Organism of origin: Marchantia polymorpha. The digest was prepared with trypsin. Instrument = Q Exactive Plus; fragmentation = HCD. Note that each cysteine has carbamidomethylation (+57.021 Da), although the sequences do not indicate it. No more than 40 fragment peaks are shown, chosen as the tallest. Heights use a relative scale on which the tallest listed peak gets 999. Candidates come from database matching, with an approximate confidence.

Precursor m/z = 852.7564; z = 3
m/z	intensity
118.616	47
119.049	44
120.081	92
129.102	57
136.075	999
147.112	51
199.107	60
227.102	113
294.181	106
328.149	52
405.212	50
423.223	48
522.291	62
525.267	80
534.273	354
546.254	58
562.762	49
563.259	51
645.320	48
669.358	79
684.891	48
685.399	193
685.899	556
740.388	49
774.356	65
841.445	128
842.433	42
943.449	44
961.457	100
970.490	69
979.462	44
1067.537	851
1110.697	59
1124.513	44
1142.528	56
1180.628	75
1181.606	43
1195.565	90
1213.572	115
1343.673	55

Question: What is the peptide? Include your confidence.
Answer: {"FGTVLDSGTTYAYLPETAFVEFK": 0.99}

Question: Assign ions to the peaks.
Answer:
  147.112 y1
  294.181 y2
  423.223 y3
  522.291 y4
  669.358 y5
  740.388 y6
  841.445 y7
  970.490 y8
  1067.537 y9
  534.273 y9^2
  1180.628 y10
  1343.673 y11
  405.212 b4
  979.462 b10
  1142.528 b11
  1213.572 b12
  129.102 y1-H2O
  525.267 y9-H2O^2
  961.457 b10-H2O
  1124.513 b11-H2O
  1195.565 b12-H2O
  199.107 int PE-CO
  227.102 int PE
  328.149 int PET
  546.254 int PETAF
  645.320 int PETAFV
  120.081 imm F
  136.075 imm Y

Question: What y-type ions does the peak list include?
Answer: y1, y2, y3, y4, y5, y6, y7, y8, y9, y10 and y11.

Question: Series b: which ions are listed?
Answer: b4, b10, b11 and b12.

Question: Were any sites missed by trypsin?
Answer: It has none.

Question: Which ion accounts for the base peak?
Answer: The m/z 136.075 peak is imm Y, meaning the immonium ion of tyrosine.